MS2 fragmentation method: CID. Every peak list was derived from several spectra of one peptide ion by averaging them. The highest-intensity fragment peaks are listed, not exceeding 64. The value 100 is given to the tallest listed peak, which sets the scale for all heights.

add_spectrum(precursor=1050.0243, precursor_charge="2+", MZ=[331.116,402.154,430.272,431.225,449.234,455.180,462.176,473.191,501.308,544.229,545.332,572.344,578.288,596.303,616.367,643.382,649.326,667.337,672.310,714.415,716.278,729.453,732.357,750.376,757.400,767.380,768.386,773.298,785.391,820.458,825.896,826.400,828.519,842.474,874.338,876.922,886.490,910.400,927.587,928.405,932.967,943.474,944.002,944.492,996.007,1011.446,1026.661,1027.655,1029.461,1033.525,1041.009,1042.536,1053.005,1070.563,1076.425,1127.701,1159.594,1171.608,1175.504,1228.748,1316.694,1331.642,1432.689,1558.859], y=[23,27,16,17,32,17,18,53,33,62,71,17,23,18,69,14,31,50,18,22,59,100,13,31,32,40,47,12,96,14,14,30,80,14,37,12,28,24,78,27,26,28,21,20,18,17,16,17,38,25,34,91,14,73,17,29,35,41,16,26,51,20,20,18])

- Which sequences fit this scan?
  1) SFLTFATC[Carbamidomethyl]TPMQAAAAAALR, 99%

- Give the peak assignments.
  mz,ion
430.272,y4
431.225,b4-18
449.234,b4
501.308,y5
572.344,y6
578.288,b5-18
596.303,b5
643.382,y7
649.326,b6-18
667.337,b6
714.415,y8
750.376,b7-18
768.386,b7
825.896,y16^2
842.474,y9
910.400,b8-18
928.405,b8
932.967,y18^2
1011.446,b9-18
1029.461,b9
1041.009,precursor-18^2
1070.563,y11
1171.608,y12
1331.642,y13
1432.689,y14

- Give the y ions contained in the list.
  y4, y5, y6, y7, y8, y9, y11, y12, y13, y14, y16 and y18.